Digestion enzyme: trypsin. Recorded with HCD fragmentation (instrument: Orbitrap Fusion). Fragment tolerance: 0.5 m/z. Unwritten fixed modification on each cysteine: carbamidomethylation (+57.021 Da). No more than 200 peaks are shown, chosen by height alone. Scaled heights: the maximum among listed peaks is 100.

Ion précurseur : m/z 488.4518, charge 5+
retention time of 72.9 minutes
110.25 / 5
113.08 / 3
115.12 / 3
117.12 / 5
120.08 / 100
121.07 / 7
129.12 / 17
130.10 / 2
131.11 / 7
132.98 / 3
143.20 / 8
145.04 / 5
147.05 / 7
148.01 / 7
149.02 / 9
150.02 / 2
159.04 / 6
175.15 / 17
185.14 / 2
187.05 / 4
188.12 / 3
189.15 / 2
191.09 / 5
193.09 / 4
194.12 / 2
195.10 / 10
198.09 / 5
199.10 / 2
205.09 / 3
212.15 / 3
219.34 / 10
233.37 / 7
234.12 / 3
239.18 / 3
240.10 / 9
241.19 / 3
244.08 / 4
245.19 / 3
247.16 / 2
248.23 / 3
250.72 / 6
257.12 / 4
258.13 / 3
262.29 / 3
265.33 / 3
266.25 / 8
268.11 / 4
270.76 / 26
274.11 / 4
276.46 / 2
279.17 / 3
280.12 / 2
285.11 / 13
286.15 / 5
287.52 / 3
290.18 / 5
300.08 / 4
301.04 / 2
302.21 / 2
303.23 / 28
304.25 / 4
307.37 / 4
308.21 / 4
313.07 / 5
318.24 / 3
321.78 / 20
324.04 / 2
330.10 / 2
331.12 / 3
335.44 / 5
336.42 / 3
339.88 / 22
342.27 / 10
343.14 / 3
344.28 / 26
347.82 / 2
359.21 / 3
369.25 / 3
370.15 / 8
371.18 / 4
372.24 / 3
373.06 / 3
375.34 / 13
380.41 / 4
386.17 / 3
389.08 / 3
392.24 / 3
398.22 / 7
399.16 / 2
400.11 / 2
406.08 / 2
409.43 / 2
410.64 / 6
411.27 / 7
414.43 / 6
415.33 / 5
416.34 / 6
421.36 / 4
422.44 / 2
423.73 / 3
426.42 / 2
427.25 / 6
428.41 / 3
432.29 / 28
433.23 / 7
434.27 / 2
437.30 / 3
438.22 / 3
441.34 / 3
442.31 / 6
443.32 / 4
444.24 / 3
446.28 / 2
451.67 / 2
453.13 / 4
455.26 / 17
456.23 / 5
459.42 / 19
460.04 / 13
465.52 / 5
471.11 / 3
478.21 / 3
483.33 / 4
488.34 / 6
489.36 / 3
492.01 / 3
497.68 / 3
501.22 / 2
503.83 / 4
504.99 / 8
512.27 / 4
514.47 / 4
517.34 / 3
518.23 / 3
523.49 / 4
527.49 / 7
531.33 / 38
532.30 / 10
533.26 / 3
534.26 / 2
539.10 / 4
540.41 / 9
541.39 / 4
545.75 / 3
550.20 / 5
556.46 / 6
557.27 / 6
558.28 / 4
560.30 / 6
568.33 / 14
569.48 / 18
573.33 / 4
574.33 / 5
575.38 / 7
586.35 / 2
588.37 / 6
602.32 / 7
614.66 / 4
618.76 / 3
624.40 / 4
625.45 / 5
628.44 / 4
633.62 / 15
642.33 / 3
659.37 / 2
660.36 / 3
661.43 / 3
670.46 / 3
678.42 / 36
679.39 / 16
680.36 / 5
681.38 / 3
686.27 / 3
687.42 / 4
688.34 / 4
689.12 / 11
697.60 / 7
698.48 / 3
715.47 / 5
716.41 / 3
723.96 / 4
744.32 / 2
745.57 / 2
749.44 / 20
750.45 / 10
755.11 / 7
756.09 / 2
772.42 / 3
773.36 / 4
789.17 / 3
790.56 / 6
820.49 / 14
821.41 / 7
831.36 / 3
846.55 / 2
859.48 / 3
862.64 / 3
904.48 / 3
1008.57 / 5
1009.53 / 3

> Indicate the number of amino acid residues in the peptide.
Residue count: 22.

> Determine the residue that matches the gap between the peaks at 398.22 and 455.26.
The spacing of 57.04 matches glycine (G), whose residue mass is 57.02.

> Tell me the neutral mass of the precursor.
2437.223 Da = 5 × (m/z − 1.00728).

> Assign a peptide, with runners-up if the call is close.
LFHGLFGSADQKEGMAAFVEKR (prob. 99%)

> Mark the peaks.
120.08 (F immonium) | 175.15 (y1) | 266.25 (y4^2+) | 303.23 (y2) | 339.88 (y5^2+) | 370.15 (a3) | 375.34 (y6^2+) | 398.22 (b3) | 399.16 (b3 M+1) | 432.29 (y3) | 433.23 (y3 M+1) | 455.26 (b4) | 456.23 (b4 M+1) | 504.99 (y9^2+) | 531.33 (y4) | 532.30 (y4 M+1) | 540.41 (b15^3+ or a5) | 568.33 (b5) | 569.48 (y10^2+ or y16-H2O^3+) | 633.62 (y11^2+) | 678.42 (y5) | 679.39 (y5 M+1) | 749.44 (y6) | 750.45 (y6 M+1) | 772.42 (b7) | 820.49 (y7) | 821.41 (y7 M+1) | 859.48 (b8) | 1008.57 (y9) | 1009.53 (y9 M+1)

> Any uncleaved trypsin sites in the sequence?
Total missed: 2 (after K12 and K21).